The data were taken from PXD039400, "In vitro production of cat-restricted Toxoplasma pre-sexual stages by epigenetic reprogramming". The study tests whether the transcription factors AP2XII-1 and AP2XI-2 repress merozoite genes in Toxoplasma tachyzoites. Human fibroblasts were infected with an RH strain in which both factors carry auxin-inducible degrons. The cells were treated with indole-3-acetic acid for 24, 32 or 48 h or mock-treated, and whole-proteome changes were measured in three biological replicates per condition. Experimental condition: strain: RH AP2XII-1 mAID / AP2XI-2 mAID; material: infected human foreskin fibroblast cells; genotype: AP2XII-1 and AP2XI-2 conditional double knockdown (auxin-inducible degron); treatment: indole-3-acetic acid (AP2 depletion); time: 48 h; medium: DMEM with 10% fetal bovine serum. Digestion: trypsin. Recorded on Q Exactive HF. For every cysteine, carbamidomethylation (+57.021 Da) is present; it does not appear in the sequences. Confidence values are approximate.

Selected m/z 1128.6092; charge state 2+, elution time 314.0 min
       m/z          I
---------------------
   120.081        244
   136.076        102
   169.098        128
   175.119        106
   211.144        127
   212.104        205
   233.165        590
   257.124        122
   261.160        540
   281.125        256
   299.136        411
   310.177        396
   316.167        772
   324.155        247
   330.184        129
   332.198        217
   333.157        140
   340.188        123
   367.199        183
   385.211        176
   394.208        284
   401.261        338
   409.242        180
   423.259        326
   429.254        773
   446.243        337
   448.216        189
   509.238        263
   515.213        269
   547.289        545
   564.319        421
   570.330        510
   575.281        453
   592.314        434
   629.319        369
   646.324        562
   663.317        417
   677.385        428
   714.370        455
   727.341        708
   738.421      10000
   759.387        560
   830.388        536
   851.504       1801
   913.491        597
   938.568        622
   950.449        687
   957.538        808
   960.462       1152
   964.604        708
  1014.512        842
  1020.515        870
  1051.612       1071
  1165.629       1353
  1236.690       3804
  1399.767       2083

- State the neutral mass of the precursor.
  (m/z − 1.00728) × 2 = 2255.204 Da.

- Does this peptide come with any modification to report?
  None.

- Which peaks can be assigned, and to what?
  - 310.177: y2
- 423.259: y3
- 570.330: y4
- 738.421: y6
- 851.504: y7
- 1051.612: y9
- 1236.690: y11
- 1399.767: y12
- 261.160: b2
- 332.198: b3
- 446.243: b4
- 1020.515: b9
- 727.341: b7-NH3
- 233.165: a2
- 169.098: int PA
- 211.144: int LP
- 212.104: int NP
- 281.125: int PNS-H2O
- 299.136: int PNS
- 316.167: int PAF
- 575.281: int PNSLY
- 592.314: int PAFLY
- 646.324: int PNSLYA
- 120.081: Imm-F
- 136.076: Imm-Y

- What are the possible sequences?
  1. FLANPNSLYANSLLPAFLYK 99%

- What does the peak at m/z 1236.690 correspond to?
  Identity of m/z 1236.690: y11 - the last 11 residues (ANSLLPAFLYK), charge 1+.

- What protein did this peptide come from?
  BOS complex subunit NCLN (BN1205_024450, A0A0F7UX60, Toxoplasma gondii), residues 265 to 284.

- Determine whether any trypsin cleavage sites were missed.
  Missed sites: 0.

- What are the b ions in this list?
  b2, b3, b4 and b9.